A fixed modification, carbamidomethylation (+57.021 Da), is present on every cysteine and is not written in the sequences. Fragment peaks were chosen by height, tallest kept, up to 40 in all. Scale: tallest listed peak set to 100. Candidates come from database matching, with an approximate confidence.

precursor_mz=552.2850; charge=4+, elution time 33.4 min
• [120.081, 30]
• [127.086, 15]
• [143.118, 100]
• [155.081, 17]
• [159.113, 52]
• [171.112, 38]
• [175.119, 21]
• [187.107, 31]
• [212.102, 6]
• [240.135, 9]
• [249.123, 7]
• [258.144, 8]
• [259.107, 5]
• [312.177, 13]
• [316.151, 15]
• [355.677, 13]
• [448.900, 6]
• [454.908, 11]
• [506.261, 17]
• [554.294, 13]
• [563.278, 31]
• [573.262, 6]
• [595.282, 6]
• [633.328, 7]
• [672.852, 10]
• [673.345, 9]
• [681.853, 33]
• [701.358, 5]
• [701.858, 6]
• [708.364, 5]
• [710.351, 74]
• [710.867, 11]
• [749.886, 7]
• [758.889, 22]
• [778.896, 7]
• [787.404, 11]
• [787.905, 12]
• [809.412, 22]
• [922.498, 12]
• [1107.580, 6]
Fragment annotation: 175.119 -> y(1)+ +R, 312.177 -> y(2)+ +H, 506.261 -> y(4)+ +GH, 563.278 -> y(5)+ +G, 710.351 -> y(6)+ +F, 355.677 -> y(6)++, 809.412 -> y(7)+ +V, 922.498 -> y(8)+ +L, 1107.580 -> y(10)+ +GQ, 554.294 -> y(10)++, 681.853 -> y(13)++ +PGT, 454.908 -> y(13)+++, 758.889 -> y(15)++ +PG, 171.112 -> b(2)+ +AV, 258.144 -> b(3)+ +S, 633.328 -> b(6)+ +VEF, 787.404 -> b(8)+ +GP, 672.852 -> y(13)-H2O++, 673.345 -> y(13)-NH3++, 701.358 -> y(14)-H2O++, 701.858 -> y(14)-NH3++, 749.886 -> y(15)-H2O++, 778.896 -> y(16)-NH3++, 240.135 -> b(3)-H2O+, 143.118 -> a(2)+, 127.086 -> int. GP-CO, 155.081 -> int. GP, 159.113 -> int. VS-CO, 187.107 -> int. VS, 212.102 -> int. GPG, 316.151 -> int. SVE, 120.081 -> F immonium
Assignment: AVSVEFGPGPGTGQLVFGGHHR
Confidence: confident
Lower-ranked matches: none
Modified residues: none
Mass error: +1.3 ppm
Matched intensity: 92%
Bond coverage: 14 of 21
Species: Homo sapiens
Precursor neutral mass: 2205.111 Da

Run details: Source species: Homo sapiens. Experimental condition: material: urine; clinical group: healthy; extract: protein fraction (ultrafiltration retentate, digested); fraction: fraction 7-9; method: LC-MS/MS, Q Exactive. Fragmentation = HCD.